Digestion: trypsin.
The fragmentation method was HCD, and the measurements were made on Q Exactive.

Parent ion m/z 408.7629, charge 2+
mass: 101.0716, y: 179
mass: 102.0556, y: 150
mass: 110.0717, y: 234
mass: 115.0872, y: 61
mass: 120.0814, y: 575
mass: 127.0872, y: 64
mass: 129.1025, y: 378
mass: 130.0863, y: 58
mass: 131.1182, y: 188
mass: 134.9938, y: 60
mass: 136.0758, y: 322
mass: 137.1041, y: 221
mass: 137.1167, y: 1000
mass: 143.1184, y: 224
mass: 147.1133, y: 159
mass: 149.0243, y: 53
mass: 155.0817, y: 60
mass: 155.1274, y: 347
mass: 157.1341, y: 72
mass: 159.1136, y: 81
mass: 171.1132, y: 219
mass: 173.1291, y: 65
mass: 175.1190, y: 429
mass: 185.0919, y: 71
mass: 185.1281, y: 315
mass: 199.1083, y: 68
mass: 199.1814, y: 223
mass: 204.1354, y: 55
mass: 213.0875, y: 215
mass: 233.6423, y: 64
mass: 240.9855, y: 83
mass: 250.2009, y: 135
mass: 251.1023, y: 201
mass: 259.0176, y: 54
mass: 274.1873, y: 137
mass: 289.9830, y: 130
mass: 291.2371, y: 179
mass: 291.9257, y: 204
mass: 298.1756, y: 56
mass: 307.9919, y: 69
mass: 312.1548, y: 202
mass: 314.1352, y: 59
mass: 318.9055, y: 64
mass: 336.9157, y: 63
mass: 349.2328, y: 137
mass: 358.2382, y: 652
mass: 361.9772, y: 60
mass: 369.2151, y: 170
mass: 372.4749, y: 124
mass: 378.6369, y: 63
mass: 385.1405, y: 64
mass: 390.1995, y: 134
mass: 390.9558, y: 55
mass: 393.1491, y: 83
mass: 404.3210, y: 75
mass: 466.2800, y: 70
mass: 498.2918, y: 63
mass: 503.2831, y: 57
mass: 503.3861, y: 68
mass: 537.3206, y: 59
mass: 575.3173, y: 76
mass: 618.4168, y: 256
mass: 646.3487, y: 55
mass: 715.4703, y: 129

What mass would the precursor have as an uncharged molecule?
815.511 Da, obtained as 2 × (m/z − 1.00728).

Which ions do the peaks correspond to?
137.1167 is y1-H2O; 155.1274 is y1; 171.1132 is a2; 199.1083 is b2; 291.2371 is y2; 312.1548 is int(PDV); 314.1352 is b3; 349.2328 is y6-H2O^2+; 358.2382 is y6^2+; 404.3210 is y3; 503.3861 is y4; 618.4168 is y5; 715.4703 is y6

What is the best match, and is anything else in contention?
1. TPDVLK[Label:13C(6)15N(2)]K[Label:13C(6)15N(2)] | very high, 99%

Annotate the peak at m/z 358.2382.
The peak at m/z 358.2382 comes from y6^2+, that is, the last 6 residues (PDVLKK), charge 2+.

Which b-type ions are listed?
b2 and b3.

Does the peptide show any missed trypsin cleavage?
There are none.

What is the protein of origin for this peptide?
Stress-induced-phosphoprotein 1 (STIP1, P31948, Homo sapiens), residues 332 to 338.